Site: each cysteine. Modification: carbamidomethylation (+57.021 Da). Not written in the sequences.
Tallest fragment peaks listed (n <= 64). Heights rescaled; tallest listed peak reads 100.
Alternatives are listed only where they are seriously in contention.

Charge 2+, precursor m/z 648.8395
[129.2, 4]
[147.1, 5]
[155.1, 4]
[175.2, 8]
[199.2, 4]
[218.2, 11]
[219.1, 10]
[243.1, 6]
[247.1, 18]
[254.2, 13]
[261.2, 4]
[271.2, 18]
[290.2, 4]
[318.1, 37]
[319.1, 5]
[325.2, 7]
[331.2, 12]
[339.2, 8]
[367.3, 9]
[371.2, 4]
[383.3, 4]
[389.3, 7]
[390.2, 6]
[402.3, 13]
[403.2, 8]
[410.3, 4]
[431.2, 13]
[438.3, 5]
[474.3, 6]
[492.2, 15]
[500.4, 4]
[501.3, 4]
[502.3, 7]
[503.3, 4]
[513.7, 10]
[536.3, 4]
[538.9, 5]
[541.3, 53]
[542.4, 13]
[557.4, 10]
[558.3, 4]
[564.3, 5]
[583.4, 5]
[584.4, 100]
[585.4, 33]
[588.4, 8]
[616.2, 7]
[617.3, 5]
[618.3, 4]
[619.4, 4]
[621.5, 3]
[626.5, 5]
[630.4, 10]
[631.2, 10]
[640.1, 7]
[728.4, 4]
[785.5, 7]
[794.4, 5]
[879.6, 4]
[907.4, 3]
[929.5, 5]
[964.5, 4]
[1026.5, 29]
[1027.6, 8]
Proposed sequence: GGRPGSGPQLGTGR, 99%
PTMs: none; Elemental formula: C52H89N21O18; Precursor error: -3.9 ppm; Matched intensity: 28%; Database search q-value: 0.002; Species: Homo sapiens; Observed mass: 1295.664 Da; Stretches of unproven order: G1-R3, G5-S6, T12-G13
Peak identities: 175.2 y1 | 243.1 a3 | 254.2 b3-NH3 | 271.2 b3 | 513.7 y11^2 | 541.3 a7 | 631.2 y6 | 728.4 y7 | 785.5 y8 | 794.4 b9 | 907.4 b10 | 929.5 y10 | 964.5 b11 | 1026.5 y11 | 1027.6 y11 M+1

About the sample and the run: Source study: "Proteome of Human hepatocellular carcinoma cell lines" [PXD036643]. Sample species: Homo sapiens. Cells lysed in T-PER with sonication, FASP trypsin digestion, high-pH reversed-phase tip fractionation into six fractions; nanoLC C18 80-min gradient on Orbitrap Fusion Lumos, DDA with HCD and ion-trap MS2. Sample conditions: run type: fraction series; strain: HCCLM3; material: cultured cells; health: hepatocellular carcinoma; medium: DMEM with 10% fetal bovine serum; extract: whole-cell lysate tryptic peptides, high-pH reversed-phase fractionated; fraction: 4. The protease used was trypsin. The peptide ions were fragmented by HCD. Fragment tolerance: 0.5 m/z.